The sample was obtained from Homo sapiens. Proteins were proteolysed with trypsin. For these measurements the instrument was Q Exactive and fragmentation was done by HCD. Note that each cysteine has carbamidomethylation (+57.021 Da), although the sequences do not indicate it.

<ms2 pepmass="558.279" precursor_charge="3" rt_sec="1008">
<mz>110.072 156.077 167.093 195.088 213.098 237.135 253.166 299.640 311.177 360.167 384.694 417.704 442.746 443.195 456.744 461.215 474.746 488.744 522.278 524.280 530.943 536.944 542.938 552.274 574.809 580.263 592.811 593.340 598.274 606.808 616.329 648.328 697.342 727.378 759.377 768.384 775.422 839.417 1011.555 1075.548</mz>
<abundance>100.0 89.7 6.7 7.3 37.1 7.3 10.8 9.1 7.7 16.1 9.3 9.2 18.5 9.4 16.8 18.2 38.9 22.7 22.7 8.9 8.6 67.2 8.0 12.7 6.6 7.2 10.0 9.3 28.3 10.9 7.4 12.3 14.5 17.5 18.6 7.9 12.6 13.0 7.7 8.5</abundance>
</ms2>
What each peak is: 156.077 (y1), 213.098 (y2), 360.167 (y3), 461.215 (y4), 598.274 (y5), 299.640 (y5^2), 697.342 (y6), 417.704 (y7^2), 522.278 (b4), 311.177 (b5^2), 768.384 (b6), 384.694 (b6^2), 839.417 (b7), 488.744 (b8^2), 1075.548 (b9), 606.808 (b10^2), 759.377 (b13^2), 195.088 (y2-H2O), 580.263 (y5-H2O), 253.166 (b2-NH3), 775.422 (b7-CH4SO), 1011.555 (b9-CH4SO), 648.328 (b11-H2O^2), 536.944 (precursor-CH4SO^3), 552.274 (precursor-H2O^3), 237.135 (int. HV), 110.072 (Imm-H)
Suggested sequence: LRHDVM(+15.99)AHVHTFGH
ID confidence: 0.99
Other possibilities: -
Modifications: oxidation on M6; Molecular formula: C73H109N25O19S; Backbone bonds with an ion: 10 of 13; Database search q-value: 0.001; From protein: Adenylosuccinate lyase (ADSL, P30566); Neutral mass: 1671.815 Da; Stretches of unproven order: L1-D4